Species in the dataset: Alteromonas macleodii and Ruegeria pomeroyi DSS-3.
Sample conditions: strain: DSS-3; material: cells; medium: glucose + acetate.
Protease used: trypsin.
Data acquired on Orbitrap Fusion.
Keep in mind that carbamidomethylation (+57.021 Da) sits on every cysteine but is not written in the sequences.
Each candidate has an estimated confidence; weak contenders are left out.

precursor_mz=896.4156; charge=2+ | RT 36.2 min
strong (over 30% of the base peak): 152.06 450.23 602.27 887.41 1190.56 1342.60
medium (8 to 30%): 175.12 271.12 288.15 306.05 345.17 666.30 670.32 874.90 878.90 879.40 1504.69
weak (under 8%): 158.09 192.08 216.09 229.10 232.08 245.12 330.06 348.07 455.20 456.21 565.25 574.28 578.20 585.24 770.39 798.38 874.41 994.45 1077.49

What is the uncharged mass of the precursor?
Applying (m/z − 1.00728) × 2 yields 1790.817 Da.

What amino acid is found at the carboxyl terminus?
R = arginine.

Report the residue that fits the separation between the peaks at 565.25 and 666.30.
Taking the difference yields 101.05, in agreement with threonine (T), residue mass 101.05.

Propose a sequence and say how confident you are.
MRGQEPVAQETDSTSR [near certain]

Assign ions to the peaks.
175.12 y1, 450.23 y4, 565.25 y5, 666.30 y6, 994.45 y9, 1190.56 y11, 1504.69 y14, 288.15 b2, 345.17 b3, 602.27 b5, 798.38 b7, 1342.60 b12, 158.09 y1-NH3, 245.12 y2-NH3, 271.12 b2-NH3, 585.24 b5-NH3, 574.28 a5, 887.41 prec-H2O^2

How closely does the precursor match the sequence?
The error is -2.8 ppm relative to the theoretical m/z of 896.4181.

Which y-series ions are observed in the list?
y1, y4, y5, y6, y9, y11 and y14.

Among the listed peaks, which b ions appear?
b2, b3, b5, b7 and b12.